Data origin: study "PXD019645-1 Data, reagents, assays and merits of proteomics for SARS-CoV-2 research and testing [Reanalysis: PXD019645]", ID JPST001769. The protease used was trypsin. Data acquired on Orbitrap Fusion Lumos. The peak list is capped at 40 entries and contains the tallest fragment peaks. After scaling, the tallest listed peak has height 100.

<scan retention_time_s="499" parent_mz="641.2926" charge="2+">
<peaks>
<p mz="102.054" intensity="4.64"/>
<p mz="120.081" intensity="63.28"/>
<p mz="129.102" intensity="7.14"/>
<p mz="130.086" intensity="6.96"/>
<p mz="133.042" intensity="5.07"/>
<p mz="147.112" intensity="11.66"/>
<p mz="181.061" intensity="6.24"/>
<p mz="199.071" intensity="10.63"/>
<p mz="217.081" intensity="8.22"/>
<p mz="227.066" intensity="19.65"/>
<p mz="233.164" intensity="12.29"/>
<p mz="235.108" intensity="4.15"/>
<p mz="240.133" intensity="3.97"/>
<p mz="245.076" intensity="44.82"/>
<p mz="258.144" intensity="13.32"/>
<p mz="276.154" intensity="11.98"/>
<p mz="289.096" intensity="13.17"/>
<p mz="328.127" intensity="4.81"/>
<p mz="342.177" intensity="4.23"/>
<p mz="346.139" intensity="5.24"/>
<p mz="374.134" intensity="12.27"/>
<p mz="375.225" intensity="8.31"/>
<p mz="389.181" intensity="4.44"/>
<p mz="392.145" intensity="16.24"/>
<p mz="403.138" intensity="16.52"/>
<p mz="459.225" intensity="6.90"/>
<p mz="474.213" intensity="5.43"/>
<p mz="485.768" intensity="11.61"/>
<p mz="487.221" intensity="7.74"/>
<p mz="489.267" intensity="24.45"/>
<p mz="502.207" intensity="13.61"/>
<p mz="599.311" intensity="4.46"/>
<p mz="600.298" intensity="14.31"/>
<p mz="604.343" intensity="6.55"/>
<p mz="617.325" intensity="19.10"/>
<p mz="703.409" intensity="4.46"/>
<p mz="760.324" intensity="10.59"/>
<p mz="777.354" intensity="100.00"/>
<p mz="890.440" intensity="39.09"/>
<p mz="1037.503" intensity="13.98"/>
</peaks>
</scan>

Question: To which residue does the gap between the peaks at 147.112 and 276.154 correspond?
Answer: A gap of 129.042 fits glutamate (E), residue mass 129.043.

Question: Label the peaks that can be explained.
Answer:
147.112 → y1 +K
276.154 → y2 +E
375.225 → y3 +V
489.267 → y4 +N
617.325 → y5 +Q
777.354 → y6 +C[+57.0215]
389.181 → y6++
890.440 → y7 +L
1037.503 → y8 +F
245.076 → b2 +ED
392.145 → b3 +F
129.102 → y1-H2O
130.086 → y1-NH3
258.144 → y2-H2O
599.311 → y5-H2O
600.298 → y5-NH3
760.324 → y6-NH3
227.066 → b2-H2O
374.134 → b3-H2O
487.221 → b4-H2O
102.054 → a1
217.081 → a2
289.096 → internal C[+57.0215]Q
342.177 → internal QNV
403.138 → internal C[+57.0215]QN
502.207 → internal C[+57.0215]QNV
120.081 → immonium F
133.042 → immonium C(cam)

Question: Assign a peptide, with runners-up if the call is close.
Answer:
1. EDFLC[+57.0215]QNVEK (prob. 0.99)

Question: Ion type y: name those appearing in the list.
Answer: y1, y2, y3, y4, y5, y6, y7 and y8.